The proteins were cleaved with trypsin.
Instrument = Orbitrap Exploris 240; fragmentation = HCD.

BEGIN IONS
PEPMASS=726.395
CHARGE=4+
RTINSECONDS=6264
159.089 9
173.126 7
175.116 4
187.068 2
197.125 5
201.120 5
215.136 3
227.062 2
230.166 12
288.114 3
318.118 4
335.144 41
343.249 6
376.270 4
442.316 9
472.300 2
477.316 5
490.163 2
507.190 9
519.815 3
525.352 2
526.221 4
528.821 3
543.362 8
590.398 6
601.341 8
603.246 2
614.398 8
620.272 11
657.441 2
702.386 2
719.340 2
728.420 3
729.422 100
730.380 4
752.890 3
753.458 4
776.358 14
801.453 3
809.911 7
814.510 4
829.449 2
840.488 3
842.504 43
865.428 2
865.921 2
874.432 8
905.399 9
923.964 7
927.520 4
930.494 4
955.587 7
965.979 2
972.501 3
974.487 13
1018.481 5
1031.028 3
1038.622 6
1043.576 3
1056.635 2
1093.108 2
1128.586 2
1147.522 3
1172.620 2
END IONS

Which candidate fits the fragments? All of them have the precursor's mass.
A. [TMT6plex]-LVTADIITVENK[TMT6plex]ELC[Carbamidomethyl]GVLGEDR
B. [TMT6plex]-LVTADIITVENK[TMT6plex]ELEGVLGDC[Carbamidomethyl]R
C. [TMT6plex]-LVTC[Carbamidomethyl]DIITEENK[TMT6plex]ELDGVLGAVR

B: [TMT6plex]-LVTADIITVENK[TMT6plex]ELEGVLGDC[Carbamidomethyl]R.

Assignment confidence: 0.99
Peaks accounted for:
173.126	VT-CO internal
175.116	y1
187.068	AD internal
197.125	IT-H2O internal
201.120	VT internal
215.136	IT internal
230.166	intact tag
288.114	TAD internal
318.118	y2-NH3
335.144	y2
343.249	b1
442.316	b2
472.300	NK[TMT6plex] internal
490.163	y4-NH3
507.190	y4
525.352	b3-H2O
543.362	b3
601.341	ENK[TMT6plex] internal
603.246	y5-NH3
614.398	b4
620.272	y5
719.340	y6
729.422	b5
730.380	ENK[TMT6plex]E internal
752.890	y11^2
776.358	y7
809.911	y12^2
814.510	a6
842.504	b6
865.428	y13-H2O^2
865.921	y13-NH3^2
874.432	y13^2
905.399	y8
923.964	y14^2
955.587	b7
965.979	y15-NH3^2
974.487	y15^2
1018.481	y9
1031.028	y16^2
1038.622	b8-H2O
1056.635	b8
1147.522	y10